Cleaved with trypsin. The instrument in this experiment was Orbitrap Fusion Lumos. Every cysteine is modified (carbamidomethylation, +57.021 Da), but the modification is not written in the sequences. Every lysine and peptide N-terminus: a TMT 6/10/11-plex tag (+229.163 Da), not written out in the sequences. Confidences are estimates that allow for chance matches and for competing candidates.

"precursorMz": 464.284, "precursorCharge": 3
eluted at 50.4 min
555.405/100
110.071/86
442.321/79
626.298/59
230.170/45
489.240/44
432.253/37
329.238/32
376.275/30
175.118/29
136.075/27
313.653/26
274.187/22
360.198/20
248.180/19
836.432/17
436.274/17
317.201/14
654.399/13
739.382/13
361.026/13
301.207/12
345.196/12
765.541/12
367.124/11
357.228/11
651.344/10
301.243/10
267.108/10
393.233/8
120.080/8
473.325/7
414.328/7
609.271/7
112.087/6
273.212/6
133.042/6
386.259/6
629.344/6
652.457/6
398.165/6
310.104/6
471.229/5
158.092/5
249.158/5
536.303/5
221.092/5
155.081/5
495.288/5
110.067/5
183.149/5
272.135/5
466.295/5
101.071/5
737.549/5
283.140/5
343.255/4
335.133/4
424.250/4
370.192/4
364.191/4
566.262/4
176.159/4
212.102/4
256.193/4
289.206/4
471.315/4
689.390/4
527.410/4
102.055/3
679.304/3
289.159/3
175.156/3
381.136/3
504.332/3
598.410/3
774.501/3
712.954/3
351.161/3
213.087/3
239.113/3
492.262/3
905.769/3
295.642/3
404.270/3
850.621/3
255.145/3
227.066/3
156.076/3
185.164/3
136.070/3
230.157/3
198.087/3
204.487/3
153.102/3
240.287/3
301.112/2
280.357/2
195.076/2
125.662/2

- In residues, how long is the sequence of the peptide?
  Peptide length = 10 residues.

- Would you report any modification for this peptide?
  No.

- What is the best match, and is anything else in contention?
  VLIPIHEANR
Probability correct: 0.99

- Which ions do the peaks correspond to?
  102.055 E immonium, 110.071 H immonium, 112.087 R-NH3 immonium, 158.092 y1-NH3+, 175.118 y1+, 230.170 whole tag, 239.113 HE-CO internal, 267.108 HE internal, 272.135 y2-NH3+, 289.159 y2+, 301.243 a1+, 313.653 y5++, 329.238 b1+, 360.198 y3+, 370.192 y6++, 414.328 a2+, 442.321 b2+, 471.229 y4-H2O+, 489.240 y4+, 527.410 a3+, 555.405 b3+, 609.271 y5-NH3+, 626.298 y5+, 652.457 b4+, 737.549 a5+, 739.382 y6+, 765.541 b5+, 836.432 y7+